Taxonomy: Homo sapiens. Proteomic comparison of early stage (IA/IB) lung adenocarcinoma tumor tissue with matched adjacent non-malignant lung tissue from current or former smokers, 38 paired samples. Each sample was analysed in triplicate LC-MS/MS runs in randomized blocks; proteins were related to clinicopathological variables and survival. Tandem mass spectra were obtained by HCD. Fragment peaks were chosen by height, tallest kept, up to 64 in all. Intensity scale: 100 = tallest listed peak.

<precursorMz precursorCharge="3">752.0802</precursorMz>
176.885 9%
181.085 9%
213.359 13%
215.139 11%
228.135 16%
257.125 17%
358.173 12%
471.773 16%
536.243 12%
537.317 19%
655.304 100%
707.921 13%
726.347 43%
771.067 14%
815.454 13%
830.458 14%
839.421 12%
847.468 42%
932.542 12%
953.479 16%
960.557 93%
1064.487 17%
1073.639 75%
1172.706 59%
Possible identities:
1. RLETFLSLLVQNLAPAETHT with an M+1 precursor 90%
Modifications: none | Elemental formula: C101H165N27O31 | Cleavages seen: 10 of 19 | Protein: Inositol polyphosphate 1-phosphatase (INPP1, P49441) | Residues: 380-399 | Order taken from the database: R1-S7, P15-E17, H19-T20
Assigned peaks: 655.304 is y6; 960.557 is b8; 1073.639 is b9; 1172.706 is b10; 726.347 is y7; 847.468 is b7; 537.317 is b9(2+); 1064.487 is y10-NH3; 257.125 is y2; 471.773 is b8-H2O(2+); 953.479 is y9; 228.135 is int. VQ; 839.421 is y8; 358.173 is y3